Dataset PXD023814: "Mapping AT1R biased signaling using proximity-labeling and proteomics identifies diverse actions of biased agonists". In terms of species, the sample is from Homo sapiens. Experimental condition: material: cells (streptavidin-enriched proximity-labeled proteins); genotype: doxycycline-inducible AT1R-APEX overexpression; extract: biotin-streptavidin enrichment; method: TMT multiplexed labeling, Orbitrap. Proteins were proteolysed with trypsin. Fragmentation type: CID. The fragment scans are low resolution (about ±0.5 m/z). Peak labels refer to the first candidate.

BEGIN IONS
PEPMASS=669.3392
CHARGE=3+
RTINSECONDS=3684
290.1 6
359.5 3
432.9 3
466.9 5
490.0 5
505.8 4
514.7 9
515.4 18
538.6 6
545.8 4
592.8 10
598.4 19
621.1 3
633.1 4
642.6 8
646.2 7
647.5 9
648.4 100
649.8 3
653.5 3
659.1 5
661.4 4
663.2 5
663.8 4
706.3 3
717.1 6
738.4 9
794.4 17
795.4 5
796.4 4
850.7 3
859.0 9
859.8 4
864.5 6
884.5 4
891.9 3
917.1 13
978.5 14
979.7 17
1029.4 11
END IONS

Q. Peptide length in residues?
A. 14 residues long.

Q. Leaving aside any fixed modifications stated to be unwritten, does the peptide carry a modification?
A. Yes, the peptide carries a TMT 6/10/11-plex tag on the N-terminus and oxidation on M2.

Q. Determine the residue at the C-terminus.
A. Arginine (R).

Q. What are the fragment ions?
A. y2 at 290.1, y5 at 647.5, y8(2+) at 514.7, b5 at 864.5, b6 at 978.5, b10(2+) at 738.4, b12(2+) at 859.0, y6 or b11(2+) at 794.4

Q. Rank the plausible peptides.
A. (+229.16)-IM(+15.99)INFNPHFDLEDR (confident)

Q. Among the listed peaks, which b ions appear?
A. b5, b6, b10 and b12.

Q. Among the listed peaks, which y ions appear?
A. y2, y5 and y8.

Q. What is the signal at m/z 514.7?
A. The m/z 514.7 peak is y8(2+), meaning the last 8 residues (PHFDLEDR), charge 2+.

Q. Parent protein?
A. Neuropilin-1 (NRP1, O14786), residues 67 to 80.